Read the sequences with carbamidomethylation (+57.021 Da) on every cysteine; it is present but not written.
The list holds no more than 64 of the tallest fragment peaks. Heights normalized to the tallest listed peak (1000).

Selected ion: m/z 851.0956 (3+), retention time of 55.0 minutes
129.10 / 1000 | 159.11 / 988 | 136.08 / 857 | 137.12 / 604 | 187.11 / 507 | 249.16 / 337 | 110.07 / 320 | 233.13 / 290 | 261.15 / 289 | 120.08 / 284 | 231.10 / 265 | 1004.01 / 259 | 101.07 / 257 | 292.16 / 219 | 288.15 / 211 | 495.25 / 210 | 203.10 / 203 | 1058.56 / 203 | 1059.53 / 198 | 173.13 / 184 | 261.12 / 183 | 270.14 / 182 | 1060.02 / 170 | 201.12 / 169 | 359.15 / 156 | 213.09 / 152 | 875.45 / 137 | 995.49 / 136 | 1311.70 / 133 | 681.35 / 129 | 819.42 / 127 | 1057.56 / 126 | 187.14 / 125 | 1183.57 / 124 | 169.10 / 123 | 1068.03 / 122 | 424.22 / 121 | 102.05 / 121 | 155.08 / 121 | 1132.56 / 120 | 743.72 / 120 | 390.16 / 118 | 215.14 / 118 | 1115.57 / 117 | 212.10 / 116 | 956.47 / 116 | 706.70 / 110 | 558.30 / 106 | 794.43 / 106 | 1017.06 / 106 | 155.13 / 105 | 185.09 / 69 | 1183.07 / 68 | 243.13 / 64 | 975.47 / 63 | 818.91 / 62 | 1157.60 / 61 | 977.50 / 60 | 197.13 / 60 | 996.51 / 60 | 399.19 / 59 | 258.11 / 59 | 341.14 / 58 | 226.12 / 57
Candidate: SVTEQGAELSNEERNLLSVAYKN, probable, 90%
Theoretical neutral mass: 2550.2562 Da
Error: +3.4 ppm
Intensity explained: 45%
Protein match: 14-3-3 protein zeta/delta (YWHAZ, P63104)
Location: 28-50
Measured neutral mass: 2550.265 Da
Identified fragments:
  261.15 y2 +KN
  424.22 y3 +Y
  495.25 y4 +A
  681.35 y6 +SV
  794.43 y7 +L
  818.91 y14++
  875.45 y15++ +L
  1004.01 y18++ +GAE
  1068.03 y19++ +Q
  1132.56 y20++ +E
  1183.07 y21++ +T
  187.11 b2 +SV
  288.15 b3 +T
  995.49 y18-NH3++
  1059.53 y19-NH3++
  169.10 b2-H2O
  270.14 b3-H2O
  399.19 b4-H2O
  159.11 a2
  258.11 int(GAE)
  341.14 int(TEQ-H2O)
  359.15 int(TEQ)
  101.07 imm(Q)
  102.05 imm(E)
  136.08 imm(Y)
  1183.57 y21++ iso1

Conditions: organism=Homo sapiens. Conditions of this sample: material: cell lysate; method: SILAC, Q Exactive; silac pair: MCF-10A vs MCF-7. Fragmentation technique: HCD.